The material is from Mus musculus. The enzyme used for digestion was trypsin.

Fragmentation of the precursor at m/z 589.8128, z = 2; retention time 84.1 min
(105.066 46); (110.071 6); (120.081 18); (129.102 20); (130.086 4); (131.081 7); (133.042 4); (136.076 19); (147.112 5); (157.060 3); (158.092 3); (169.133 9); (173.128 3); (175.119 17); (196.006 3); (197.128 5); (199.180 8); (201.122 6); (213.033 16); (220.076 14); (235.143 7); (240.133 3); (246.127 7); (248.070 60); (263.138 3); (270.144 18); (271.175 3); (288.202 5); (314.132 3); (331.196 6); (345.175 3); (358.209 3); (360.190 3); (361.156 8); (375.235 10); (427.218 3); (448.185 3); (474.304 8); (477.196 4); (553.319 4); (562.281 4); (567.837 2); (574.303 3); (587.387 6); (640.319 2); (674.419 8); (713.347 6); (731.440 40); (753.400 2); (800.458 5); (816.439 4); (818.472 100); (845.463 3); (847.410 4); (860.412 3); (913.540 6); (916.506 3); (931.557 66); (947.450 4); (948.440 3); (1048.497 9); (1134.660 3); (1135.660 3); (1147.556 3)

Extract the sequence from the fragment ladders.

The precursor m/z of 589.8128 at charge 2+ translates to a neutral mass of 1177.611 Da.

y ladder (C-terminus first), start = water + proton (19.018):
y1 175.119: +156.101 = R
y2 288.202: +113.083 = L/I
y3 375.235: +87.033 = S
y4 474.304: +99.069 = V
y5 587.387: +113.083 = L/I
y6 674.419: +87.032 = S
y7 731.440: +57.021 = G
y8 818.472: +87.032 = S
y9 931.557: +113.085 = L/I
Subtracting the last y ion from MH+: 247.06 = possibly C(+57.02) + S (order not shown)

b series, reading in from the N-terminus, initial value a proton (1.007):
b2 248.070: +247.063 = possibly C(+57.02) + S (order not shown)
b3 361.156: +113.086 = L/I
b4 448.185: +87.029 = S

What the steps support is {247.063}LSGSLVSLR; they leave the rest open. Mass does not tell L from I, so L stands for either.

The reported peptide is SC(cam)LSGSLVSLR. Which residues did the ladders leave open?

247.063 = SC(cam) (calculated 247.063)
Peptide mass: 1177.613 Da (calculated).

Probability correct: 99%
Fragment annotation: 175.12 (y1), 288.20 (y2), 375.24 (y3), 474.30 (y4), 587.39 (y5), 674.42 (y6), 731.44 (y7), 818.47 (y8), 931.56 (y9), 248.07 (b2), 361.16 (b3), 448.19 (b4), 158.09 (y1-NH3), 271.18 (y2-NH3), 358.21 (y3-NH3), 800.46 (y8-H2O), 913.54 (y9-H2O), 220.08 (a2), 173.13 (int(LS-CO)), 201.12 (int(LS)), 345.18 (int(LSGS)), 133.04 (imm C(cam))